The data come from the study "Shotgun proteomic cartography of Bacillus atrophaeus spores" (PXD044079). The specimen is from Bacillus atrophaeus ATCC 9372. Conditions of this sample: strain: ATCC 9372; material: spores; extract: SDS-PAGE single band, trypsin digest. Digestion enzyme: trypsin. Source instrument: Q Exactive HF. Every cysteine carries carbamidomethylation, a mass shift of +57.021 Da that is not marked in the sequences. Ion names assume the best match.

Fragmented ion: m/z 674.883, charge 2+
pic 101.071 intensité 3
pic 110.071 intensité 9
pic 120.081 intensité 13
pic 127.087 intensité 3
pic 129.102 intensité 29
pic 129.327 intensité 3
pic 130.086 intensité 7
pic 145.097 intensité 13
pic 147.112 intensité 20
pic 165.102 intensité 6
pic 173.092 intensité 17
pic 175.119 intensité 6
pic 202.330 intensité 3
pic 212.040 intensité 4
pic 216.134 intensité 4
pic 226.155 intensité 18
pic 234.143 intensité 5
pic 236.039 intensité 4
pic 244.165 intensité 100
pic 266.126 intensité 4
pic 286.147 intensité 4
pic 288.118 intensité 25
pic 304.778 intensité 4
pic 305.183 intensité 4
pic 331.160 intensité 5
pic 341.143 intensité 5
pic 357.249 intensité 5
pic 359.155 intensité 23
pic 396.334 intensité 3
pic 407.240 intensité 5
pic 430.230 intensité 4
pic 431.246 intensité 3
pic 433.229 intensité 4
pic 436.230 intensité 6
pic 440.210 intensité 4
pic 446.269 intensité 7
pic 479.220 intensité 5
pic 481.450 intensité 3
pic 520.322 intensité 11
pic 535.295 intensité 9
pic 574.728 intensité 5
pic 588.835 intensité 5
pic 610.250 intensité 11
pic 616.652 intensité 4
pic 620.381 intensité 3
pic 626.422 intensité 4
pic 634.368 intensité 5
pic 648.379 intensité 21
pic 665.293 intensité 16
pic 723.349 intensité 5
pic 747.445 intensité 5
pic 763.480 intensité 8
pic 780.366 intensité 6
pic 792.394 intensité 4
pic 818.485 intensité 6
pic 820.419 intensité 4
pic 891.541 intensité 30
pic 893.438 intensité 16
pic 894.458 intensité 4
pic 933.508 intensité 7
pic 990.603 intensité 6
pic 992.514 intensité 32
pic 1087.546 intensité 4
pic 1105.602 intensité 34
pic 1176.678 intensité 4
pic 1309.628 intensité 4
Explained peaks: {"147.112": "y1", "244.165": "y2", "357.249": "y3", "626.422": "y6", "763.480": "y7", "891.541": "y9", "446.269": "y9²⁺", "990.603": "y10", "1176.678": "y12", "588.835": "y12²⁺", "173.092": "b2", "288.118": "b3", "359.155": "b4", "723.349": "b8", "780.366": "b9", "893.438": "b10", "992.514": "b11", "1105.602": "b12", "129.102": "y1-H2O", "130.086": "y1-NH3", "226.155": "y2-H2O", "341.143": "b4-H2O", "440.210": "b5-H2O", "145.097": "a2", "331.160": "a4", "266.126": "internal-GAH", "407.240": "internal-HGIV", "110.071": "imm. H"}
What it could be:
1. TADAVGAHGIVIPK, 99%
PTMs: none; Molecular formula: C60H101N17O18; Matched intensity: 67%; Bonds covered: 11 of 13; Protein: 23S rRNA methyltransferase (BATR1942_19090, A0ABM5M3K7); Organism: Bacillus atrophaeus; Observed mass: 1347.751 Da